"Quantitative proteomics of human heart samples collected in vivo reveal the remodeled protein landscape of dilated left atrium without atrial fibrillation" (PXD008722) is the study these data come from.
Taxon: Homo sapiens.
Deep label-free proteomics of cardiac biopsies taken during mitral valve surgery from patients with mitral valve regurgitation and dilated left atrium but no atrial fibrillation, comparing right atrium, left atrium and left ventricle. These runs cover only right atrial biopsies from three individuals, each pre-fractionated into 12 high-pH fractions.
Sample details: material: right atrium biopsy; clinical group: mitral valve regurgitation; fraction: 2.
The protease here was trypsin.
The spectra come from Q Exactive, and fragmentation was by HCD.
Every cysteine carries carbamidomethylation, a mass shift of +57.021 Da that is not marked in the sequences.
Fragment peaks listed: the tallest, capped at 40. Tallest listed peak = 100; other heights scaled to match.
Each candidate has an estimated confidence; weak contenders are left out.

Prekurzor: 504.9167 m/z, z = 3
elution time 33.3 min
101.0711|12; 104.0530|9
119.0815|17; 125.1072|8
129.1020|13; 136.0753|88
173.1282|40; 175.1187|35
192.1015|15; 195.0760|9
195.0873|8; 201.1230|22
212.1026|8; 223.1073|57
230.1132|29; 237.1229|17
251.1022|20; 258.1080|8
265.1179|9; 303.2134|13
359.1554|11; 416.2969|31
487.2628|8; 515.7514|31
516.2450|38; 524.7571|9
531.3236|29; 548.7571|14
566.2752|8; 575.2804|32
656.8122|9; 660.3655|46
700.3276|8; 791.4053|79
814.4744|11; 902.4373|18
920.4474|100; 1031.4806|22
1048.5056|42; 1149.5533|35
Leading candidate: LSYTQQ[+0.9840]MEDLKR
Estimated probability: 98%
Mods: deamidation on Q6
Formula: C64H105N17O23S
Theoretical neutral mass: 1511.7290 Da
Precursor mass error: -0.5 ppm
Share of listed intensity explained: 90%
Bond coverage: 11 of 11
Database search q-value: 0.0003
From protein: Myosin-6 (MYH6, P13533)
Protein positions: 1308-1319
Residues the ladder does not order: none
Annotated peaks:
101.0711|12 <Q immonium>; 104.0530|9 <M immonium>
119.0815|17 <?>; 125.1072|8 <?>
129.1020|13 <?>; 136.0753|88 <Y immonium>
173.1282|40 <a2+>; 175.1187|35 <y1+>
192.1015|15 <?>; 195.0760|9 <?>
195.0873|8 <?>; 201.1230|22 <b2+>
212.1026|8 <int(TQ-H2O)>; 223.1073|57 <int(SY-CO)>
230.1132|29 <int(TQ)>; 237.1229|17 <int(YT-CO)>
251.1022|20 <int(SY)>; 258.1080|8 <int(QQ[+0.9840])>
265.1179|9 <int(YT)>; 303.2134|13 <y2+>
359.1554|11 <int(TQQ[+0.9840])>; 416.2969|31 <y3+>
487.2628|8 <?>; 515.7514|31 <y8-H2O++>
516.2450|38 <y8-NH3++>; 524.7571|9 <y8++>
531.3236|29 <y4+>; 548.7571|14 <?>
566.2752|8 <y9-H2O++>; 575.2804|32 <y9++>
656.8122|9 <y10++>; 660.3655|46 <y5+>
700.3276|8 <y11++>; 791.4053|79 <y6+>
814.4744|11 <?>; 902.4373|18 <y7-H2O+>
920.4474|100 <y7+>; 1031.4806|22 <y8-NH3+>
1048.5056|42 <y8+>; 1149.5533|35 <y9+>